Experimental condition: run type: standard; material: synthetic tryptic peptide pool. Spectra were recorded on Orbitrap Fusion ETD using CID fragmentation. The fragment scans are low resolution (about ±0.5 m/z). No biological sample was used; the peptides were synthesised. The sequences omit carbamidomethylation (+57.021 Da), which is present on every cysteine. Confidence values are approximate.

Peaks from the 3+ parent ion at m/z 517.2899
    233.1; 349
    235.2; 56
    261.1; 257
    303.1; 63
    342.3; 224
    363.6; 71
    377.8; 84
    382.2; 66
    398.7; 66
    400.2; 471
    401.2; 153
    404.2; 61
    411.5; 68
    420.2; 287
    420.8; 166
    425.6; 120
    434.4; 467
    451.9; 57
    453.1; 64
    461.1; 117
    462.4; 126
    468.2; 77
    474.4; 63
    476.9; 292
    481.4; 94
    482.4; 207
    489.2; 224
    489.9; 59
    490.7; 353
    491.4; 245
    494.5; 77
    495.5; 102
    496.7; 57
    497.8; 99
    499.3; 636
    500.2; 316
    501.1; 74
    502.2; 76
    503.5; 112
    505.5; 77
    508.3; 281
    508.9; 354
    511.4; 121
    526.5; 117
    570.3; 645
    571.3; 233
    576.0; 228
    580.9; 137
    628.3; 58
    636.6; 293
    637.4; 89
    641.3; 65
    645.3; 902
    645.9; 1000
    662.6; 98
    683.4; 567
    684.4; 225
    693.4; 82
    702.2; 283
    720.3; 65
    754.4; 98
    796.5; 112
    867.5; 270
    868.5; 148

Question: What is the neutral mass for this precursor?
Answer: Mass (neutral) 1548.848 Da, computed as (m/z − 1.00728) × 3.

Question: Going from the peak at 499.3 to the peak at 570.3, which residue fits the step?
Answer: The distance between the peaks is 71.0, which fits the residue mass of alanine (A), 71.0.

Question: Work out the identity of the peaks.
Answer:
- 303.1: y2 +HF
- 400.2: y3 +P
- 499.3: y4 +V
- 570.3: y5 +A
- 683.4: y6 +L
- 342.3: y6++
- 796.5: y7 +L
- 398.7: y7++
- 580.9: y10++ +NHL
- 645.3: y11++ +E
- 702.2: y12++ +L
- 261.1: b2 +FL
- 641.3: b5 +ENH
- 754.4: b6 +L
- 377.8: b6++
- 867.5: b7 +L
- 434.4: b7++
- 490.7: b8++ +L
- 526.5: b9++ +A
- 576.0: b10++ +V
- 382.2: y3-H2O
- 233.1: a2
- 511.4: precursor-H2O+++
- 401.2: y3 iso1
- 571.3: y5 iso1
- 684.4: y6 iso1
- 868.5: b7 iso1

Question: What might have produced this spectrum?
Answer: FLENHLLLAVPHF, 0.99

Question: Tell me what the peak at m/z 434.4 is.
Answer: m/z 434.4 is identified as b7++, representing the first 7 residues (FLENHLL), charge 2+.

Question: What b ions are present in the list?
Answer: b2, b5, b6, b7, b8, b9 and b10.

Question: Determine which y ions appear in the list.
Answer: y2, y3, y4, y5, y6, y7, y10, y11 and y12.